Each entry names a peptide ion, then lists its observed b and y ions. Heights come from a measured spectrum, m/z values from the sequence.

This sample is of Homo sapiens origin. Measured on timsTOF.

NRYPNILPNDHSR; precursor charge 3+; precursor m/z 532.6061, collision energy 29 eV
323.1588 (11) (b(5)^2)
363.1699 (36) (y(6)^2)
399.2099 (19) (y(3))
419.7119 (12) (y(7)^2)
434.2146 (7) (b(3))
436.2429 (4) (b(7)^2)
514.2368 (6) (y(4))
533.2755 (16) (y(9)^2)
628.2798 (12) (y(5))
645.3104 (37) (b(5))
725.3325 (100) (y(6))
741.3840 (15) (y(12)^2)
758.3944 (23) (b(6))
838.4166 (9) (y(7))
871.4785 (7) (b(7))
951.5007 (7) (y(8))

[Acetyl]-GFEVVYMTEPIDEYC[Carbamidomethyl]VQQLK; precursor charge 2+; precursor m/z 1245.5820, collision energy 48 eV
376.1503 (78) (b(3))
388.2554 (82) (y(3))
475.2187 (73) (b(4))
516.3140 (100) (y(4))
574.2872 (52) (b(5))
615.3824 (63) (y(5))
737.3505 (62) (b(6))
775.4131 (69) (y(6))
868.3909 (62) (b(7))
938.4764 (54) (y(7))
969.4387 (43) (b(8))
1067.5190 (24) (y(8))
1098.4812 (56) (b(9))
1182.5459 (29) (y(9))
1392.6827 (74) (y(11))
1622.7731 (32) (y(13))

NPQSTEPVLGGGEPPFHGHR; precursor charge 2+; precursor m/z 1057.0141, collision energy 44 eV
369.1993 (96) (y(3))
657.2839 (77) (b(6))
847.4322 (84) (y(7))
853.4050 (61) (b(8))
966.4891 (43) (b(9))
1090.5177 (45) (y(10))
1147.5392 (67) (y(11))
1266.5961 (100) (b(13))
1456.7444 (84) (y(14))

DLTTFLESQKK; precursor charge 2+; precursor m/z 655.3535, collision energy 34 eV
229.1183 (56) (b(2))
403.2664 (100) (y(3))
490.2984 (79) (y(4))
578.2820 (35) (b(5))
619.3409 (51) (y(5))
732.4250 (89) (y(6))
879.4935 (46) (y(7))
980.5411 (37) (y(8))
1081.5887 (48) (y(9))

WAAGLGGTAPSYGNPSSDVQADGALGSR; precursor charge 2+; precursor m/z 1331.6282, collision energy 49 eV
499.2664 (67) (b(5))
560.3151 (100) (y(6))
675.3420 (33) (y(7))
746.3792 (64) (y(8))
785.3940 (80) (b(9))
874.4377 (59) (y(9))
882.4468 (43) (b(10))